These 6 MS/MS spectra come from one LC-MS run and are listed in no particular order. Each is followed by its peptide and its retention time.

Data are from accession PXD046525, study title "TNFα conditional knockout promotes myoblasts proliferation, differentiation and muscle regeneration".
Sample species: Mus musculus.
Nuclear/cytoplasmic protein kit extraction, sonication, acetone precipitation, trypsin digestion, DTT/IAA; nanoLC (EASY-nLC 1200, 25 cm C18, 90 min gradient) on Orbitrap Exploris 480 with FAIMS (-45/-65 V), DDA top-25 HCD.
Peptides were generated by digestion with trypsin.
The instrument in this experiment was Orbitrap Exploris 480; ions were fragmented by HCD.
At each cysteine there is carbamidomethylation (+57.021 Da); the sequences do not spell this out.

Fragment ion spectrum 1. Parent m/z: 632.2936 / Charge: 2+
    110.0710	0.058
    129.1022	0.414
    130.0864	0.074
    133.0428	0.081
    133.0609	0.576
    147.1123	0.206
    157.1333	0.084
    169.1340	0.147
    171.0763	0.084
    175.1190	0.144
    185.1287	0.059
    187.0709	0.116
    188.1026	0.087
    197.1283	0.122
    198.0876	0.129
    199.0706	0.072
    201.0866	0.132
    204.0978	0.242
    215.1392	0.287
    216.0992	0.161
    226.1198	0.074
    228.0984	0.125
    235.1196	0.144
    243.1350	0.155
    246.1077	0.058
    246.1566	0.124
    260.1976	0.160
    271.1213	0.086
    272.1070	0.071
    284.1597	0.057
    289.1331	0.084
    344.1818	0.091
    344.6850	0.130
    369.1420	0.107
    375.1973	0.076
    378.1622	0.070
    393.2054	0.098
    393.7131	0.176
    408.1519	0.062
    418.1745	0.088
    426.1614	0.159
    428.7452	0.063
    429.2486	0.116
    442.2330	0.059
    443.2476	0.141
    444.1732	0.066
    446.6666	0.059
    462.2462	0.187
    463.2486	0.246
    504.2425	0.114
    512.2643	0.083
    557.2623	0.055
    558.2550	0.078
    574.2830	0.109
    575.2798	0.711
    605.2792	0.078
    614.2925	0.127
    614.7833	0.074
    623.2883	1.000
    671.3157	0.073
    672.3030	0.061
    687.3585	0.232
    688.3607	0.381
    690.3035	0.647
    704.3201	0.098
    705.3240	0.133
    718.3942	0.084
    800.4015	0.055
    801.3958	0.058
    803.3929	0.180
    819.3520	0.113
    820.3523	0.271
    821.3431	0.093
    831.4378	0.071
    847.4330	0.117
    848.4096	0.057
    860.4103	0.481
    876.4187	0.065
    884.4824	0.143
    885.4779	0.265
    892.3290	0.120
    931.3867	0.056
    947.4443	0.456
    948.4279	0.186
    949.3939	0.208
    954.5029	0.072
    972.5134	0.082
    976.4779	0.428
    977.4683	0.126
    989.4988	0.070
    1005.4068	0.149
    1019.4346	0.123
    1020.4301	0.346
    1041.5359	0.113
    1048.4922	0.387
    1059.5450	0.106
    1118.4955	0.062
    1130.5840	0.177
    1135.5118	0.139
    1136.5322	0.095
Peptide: QSTSGLDAEEAR, 0.99
Ions assigned: 175.1190: y1 | 188.1026: a2 | 198.0876: b2-H2O | 199.0706: b2-NH3 | 216.0992: b2 | 228.0984: int TSG-H2O | 246.1077: int TSG | 246.1566: y2 | 375.1973: y3 | 444.1732: b5-NH3 | 504.2425: y4 | 557.2623: b6-NH3 | 558.2550: y5-NH3 | 574.2830: b6 | 575.2798: y5 | 623.2883: p-H2O++ | 672.3030: y6-H2O | 690.3035: y6 | 803.3929: y7 | 860.4103: y8 | 947.4443: y9 | 1048.4922: y10 | 1118.4955: y11-NH3 | 1135.5118: y11
Probable second peptide in the scan: CKEENCAILK (2+), giving 147.1123: y1 | 260.1976: y2 | 289.1331: b2 | 418.1745: b3 | 718.3942: y6 | 847.4330: y7 | 892.3290: b7 | 976.4779: y8
RT: 12.1 min

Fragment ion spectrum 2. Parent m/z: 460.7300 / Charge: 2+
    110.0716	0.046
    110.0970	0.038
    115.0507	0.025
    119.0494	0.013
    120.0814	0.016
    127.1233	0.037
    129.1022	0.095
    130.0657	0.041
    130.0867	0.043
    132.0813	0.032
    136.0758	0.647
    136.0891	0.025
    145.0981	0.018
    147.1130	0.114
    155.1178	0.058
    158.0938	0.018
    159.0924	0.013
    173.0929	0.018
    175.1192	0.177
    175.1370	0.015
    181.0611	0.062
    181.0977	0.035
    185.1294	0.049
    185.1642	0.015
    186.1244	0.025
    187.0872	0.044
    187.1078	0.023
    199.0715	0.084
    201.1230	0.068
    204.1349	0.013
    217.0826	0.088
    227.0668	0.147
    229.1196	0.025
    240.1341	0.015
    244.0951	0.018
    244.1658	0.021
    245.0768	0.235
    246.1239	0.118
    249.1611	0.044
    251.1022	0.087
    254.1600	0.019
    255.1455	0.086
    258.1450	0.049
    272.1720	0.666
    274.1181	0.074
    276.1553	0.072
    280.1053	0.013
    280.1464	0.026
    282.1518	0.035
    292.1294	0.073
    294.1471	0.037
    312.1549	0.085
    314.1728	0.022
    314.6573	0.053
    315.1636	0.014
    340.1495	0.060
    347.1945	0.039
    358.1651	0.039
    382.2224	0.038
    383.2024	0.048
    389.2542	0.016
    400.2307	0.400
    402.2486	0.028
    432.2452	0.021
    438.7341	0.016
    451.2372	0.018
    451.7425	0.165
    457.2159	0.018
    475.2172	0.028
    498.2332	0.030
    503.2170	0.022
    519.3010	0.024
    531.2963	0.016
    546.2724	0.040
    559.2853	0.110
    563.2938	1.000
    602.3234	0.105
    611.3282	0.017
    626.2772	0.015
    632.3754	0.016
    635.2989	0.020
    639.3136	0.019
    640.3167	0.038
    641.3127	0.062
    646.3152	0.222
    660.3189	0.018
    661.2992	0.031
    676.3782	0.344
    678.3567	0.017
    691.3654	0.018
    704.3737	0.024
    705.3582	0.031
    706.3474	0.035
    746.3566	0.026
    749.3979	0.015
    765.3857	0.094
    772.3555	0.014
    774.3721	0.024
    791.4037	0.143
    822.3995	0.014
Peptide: EDLTVSEK, 0.85
Ions assigned: 129.1022: y1-H2O | 130.0867: y1-NH3 | 147.1130: y1 | 217.0826: a2 | 227.0668: b2-H2O | 245.0768: b2 | 258.1450: y2-H2O | 276.1553: y2 | 282.1518: y5++ | 340.1495: b3-H2O | 358.1651: b3 | 546.2724: y5-NH3 | 563.2938: y5 | 676.3782: y6 | 774.3721: y7-NH3 | 791.4037: y7
RT: 16.1 min

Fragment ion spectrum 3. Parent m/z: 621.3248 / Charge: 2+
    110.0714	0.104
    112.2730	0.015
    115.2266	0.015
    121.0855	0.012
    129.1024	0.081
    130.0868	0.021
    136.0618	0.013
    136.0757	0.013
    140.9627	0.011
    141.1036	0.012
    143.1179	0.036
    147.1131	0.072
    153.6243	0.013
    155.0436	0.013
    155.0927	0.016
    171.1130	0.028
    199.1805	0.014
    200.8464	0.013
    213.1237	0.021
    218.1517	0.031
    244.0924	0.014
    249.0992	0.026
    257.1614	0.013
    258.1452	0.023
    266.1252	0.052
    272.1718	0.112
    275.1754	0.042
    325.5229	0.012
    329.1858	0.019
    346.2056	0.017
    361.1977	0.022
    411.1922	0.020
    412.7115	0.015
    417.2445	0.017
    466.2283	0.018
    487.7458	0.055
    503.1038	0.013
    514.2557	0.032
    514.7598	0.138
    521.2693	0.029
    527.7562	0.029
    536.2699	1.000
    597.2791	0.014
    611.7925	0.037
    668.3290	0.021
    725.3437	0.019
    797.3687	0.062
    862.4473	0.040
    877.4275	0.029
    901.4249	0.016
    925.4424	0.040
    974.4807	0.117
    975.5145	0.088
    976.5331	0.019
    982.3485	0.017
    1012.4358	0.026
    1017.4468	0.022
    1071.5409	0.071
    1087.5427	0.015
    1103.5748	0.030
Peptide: VAPPSESVAEQK, 0.99
Ions assigned: 129.1024: y1-H2O | 130.0868: y1-NH3 | 143.1179: a2 | 147.1131: y1 | 171.1130: b2 | 257.1614: y2-H2O | 258.1452: y2-NH3 | 275.1754: y2 | 487.7458: y9++ | 527.7562: y10-NH3++ | 536.2699: y10++ | 668.3290: b7 | 877.4275: y8 | 974.4807: y9 | 1071.5409: y10
Probable second peptide in the scan: HQISMQVAQAK (2+), giving 218.1517: y2 | 266.1252: b2 | 417.2445: y4 | 597.2791: b5 | 725.3437: b6 | 862.4473: y8
RT: 15.4 min

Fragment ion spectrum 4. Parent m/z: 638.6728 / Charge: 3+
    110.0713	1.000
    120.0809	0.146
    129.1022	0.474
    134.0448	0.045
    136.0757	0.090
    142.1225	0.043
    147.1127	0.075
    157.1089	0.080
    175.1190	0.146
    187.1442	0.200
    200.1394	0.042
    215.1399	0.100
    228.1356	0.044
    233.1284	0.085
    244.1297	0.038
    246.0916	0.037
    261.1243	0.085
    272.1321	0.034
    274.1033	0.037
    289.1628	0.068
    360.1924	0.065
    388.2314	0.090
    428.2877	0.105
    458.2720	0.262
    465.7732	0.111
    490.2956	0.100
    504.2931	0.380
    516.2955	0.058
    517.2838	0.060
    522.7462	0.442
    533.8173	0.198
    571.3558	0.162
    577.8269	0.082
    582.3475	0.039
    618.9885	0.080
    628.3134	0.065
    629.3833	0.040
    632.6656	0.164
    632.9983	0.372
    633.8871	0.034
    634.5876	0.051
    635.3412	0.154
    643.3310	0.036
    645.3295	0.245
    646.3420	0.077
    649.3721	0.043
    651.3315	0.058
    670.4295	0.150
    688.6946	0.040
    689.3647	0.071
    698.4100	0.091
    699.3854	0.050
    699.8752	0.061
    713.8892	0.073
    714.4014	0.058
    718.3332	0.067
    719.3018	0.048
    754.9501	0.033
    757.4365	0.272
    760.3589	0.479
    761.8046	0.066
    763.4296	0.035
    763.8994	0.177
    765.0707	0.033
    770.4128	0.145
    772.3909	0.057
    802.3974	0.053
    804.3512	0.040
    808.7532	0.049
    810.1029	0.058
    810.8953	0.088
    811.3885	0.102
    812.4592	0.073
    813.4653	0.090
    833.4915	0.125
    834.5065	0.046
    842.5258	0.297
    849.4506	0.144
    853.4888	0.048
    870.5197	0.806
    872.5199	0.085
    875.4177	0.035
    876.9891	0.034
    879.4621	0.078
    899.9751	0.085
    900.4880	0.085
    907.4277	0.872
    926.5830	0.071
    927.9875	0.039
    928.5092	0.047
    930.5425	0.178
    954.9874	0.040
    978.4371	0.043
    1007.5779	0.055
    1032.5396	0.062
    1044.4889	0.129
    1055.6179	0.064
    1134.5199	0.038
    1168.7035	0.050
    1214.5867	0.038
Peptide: RPYVIAGLHFDQEVNR, 0.99
Ions assigned: 110.0713: immonium H | 120.0809: immonium F | 136.0757: immonium Y | 157.1089: y1-H2O | 175.1190: y1 | 233.1284: int PY-CO | 261.1243: int PY | 272.1321: y2-NH3 | 289.1628: y2 | 360.1924: int PYV | 388.2314: y3 | 504.2931: b9++ | 516.2955: b4 | 522.7462: y8++ | 577.8269: b10++ | 629.3833: b5 | 632.6656: p-H2O+++ | 632.9983: p-NH3+++ | 635.3412: b11++ | 645.3295: y5 | 757.4365: b7 | 760.3589: y6 | 763.8994: b13++ | 842.5258: a8 | 853.4888: b8-NH3 | 870.5197: b8 | 879.4621: y15++ | 907.4277: y7 | 1007.5779: b9 | 1044.4889: y8 | 1214.5867: y10
RT: 49.0 min

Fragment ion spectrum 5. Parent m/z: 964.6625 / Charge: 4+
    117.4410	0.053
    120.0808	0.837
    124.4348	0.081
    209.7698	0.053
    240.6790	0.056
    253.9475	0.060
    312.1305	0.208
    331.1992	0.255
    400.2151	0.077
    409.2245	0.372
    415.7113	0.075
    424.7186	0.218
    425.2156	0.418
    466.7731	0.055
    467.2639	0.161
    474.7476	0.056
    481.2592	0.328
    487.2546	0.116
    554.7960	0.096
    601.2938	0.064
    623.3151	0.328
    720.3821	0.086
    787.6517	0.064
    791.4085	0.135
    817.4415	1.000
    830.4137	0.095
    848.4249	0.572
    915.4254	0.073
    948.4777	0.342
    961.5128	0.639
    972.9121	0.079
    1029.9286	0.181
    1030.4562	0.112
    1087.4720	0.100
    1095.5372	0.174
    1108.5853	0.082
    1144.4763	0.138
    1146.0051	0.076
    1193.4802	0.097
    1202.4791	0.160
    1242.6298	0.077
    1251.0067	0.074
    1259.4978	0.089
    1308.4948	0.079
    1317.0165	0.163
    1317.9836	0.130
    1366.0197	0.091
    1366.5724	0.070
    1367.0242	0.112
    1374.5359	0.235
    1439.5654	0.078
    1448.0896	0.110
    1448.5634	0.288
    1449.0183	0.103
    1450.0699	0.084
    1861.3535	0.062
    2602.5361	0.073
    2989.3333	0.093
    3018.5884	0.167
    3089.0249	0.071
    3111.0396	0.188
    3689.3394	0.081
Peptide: SSHLPTPAGLFDDDDNDNDEDDNNFFMPSSSKPSK, 0.99
Ions assigned: 120.0808: immonium F | 312.1305: b3 | 331.1992: y3 | 400.2151: y8-H2O++ | 409.2245: y8++ | 415.7113: b9-H2O++ | 424.7186: b9++ | 425.2156: b4 | 474.7476: y9++ | 481.2592: b10++ | 487.2546: int PSSSK | 554.7960: b11++ | 623.3151: b6 | 720.3821: y7 | 791.4085: b8 | 817.4415: y8 | 830.4137: b9-H2O | 848.4249: b9 | 948.4777: y9 | 961.5128: b10 | 972.9121: y17++ | 1029.9286: y18++ | 1087.4720: y19++ | 1095.5372: y10 | 1108.5853: b11 | 1144.4763: y20++ | 1193.4802: b22++ | 1242.6298: y11 | 1251.0067: y22-NH3++ | 1259.4978: y22++ | 1308.4948: y23-NH3++ | 1317.0165: y23++ | 1366.0197: y24-NH3++ | 1374.5359: y24++ | 1439.5654: y25-NH3++ | 1448.0896: y25++
RT: 72.4 min

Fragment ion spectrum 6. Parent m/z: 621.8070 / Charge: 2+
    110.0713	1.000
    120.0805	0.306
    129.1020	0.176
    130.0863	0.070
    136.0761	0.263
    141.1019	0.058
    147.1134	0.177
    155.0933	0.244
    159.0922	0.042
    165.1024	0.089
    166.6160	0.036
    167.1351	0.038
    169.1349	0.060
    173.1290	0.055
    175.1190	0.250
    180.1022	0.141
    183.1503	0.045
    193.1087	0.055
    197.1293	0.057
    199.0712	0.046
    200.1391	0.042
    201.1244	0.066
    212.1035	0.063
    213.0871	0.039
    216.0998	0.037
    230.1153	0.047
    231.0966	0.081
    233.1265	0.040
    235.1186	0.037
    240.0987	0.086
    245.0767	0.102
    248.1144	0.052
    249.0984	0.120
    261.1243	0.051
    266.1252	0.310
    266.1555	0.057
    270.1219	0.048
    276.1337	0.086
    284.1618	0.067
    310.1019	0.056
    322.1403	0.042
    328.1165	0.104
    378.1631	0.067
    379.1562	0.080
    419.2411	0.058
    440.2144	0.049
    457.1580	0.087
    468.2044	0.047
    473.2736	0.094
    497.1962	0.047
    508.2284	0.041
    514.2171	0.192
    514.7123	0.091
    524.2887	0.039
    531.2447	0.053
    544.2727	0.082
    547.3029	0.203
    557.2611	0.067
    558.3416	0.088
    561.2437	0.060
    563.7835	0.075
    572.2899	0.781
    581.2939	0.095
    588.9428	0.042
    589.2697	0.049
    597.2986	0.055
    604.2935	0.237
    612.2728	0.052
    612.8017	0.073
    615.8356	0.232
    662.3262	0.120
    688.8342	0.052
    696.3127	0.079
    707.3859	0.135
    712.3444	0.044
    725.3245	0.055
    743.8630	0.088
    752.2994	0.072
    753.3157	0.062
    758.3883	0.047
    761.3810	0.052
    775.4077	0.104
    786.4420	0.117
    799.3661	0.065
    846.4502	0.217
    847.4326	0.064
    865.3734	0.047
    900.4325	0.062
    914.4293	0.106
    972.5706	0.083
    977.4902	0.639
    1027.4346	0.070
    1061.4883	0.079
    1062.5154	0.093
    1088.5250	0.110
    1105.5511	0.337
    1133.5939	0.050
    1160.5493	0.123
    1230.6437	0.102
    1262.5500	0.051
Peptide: HQMALDWVSR, 0.99
Ions assigned: 110.0713: immonium H | 159.0922: immonium W | 175.1190: y1 | 248.1144: b2-H2O | 249.0984: b2-NH3 | 266.1252: b2 | 379.1562: b3-H2O | 468.2044: b4 | 544.2727: y9-H2O++ | 547.3029: y4 | 581.2939: b5 | 612.8017: p-H2O++ | 662.3262: y5 | 696.3127: b6 | 758.3883: y6-NH3 | 775.4077: y6 | 846.4502: y7 | 865.3734: b7-NH3 | 977.4902: y8 | 1088.5250: y9-NH3 | 1105.5511: y9
RT: 42.1 min